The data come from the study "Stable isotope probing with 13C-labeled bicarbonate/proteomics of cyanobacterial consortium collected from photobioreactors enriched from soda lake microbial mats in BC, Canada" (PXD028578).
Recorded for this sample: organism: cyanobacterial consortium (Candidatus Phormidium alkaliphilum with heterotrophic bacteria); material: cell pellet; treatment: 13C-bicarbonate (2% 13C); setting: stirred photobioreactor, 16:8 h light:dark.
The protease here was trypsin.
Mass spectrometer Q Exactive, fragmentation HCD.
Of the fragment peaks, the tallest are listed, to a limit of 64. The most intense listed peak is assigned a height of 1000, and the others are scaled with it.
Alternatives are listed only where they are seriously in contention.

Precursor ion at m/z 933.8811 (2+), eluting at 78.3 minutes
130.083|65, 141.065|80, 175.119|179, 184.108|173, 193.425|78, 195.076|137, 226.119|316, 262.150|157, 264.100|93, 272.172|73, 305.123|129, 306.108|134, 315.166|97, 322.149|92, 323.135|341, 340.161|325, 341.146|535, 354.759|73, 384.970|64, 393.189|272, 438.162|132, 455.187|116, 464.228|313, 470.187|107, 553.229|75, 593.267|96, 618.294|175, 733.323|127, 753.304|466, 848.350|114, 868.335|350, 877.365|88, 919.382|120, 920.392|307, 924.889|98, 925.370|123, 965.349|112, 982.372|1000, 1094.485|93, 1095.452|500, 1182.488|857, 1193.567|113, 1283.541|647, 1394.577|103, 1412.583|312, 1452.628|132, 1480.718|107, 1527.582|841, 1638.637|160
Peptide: NPQDETSLNDC[+57.0215]EAMSR
How sure: firm
Competing matches: nothing close
Calculated mass: 1865.7520 Da
Mass error: -2.3 ppm
Share of listed intensity explained: 80%
Order not shown by the fragments: N1-Q3
Assignments: y1 +R at 175.119 | y2 +S at 262.150 | y3 +M at 393.189 | y4 +A at 464.228 | y5 +E at 593.267 | y6 +C[+57.0215] at 753.304 | y7 +D at 868.335 | y8 +N at 982.372 | y9 +L at 1095.452 | y10 +S at 1182.488 | y11 +T at 1283.541 | y12 +E at 1412.583 | y13 +D at 1527.582 | b3 +NPQ at 340.161 | b4 +D at 455.187 | y8-NH3 at 965.349 | y12-H2O at 1394.577 | y14-NH3 at 1638.637 | b2-NH3 at 195.076 | b3-H2O at 322.149 | b3-NH3 at 323.135 | b4-NH3 at 438.162 | a2 at 184.108 | precursor-H2O²⁺ at 924.889 | precursor-NH3²⁺ at 925.370 | internal PQ at 226.119 | internal SLN at 315.166 | internal PQD at 341.146 | internal PQDE at 470.187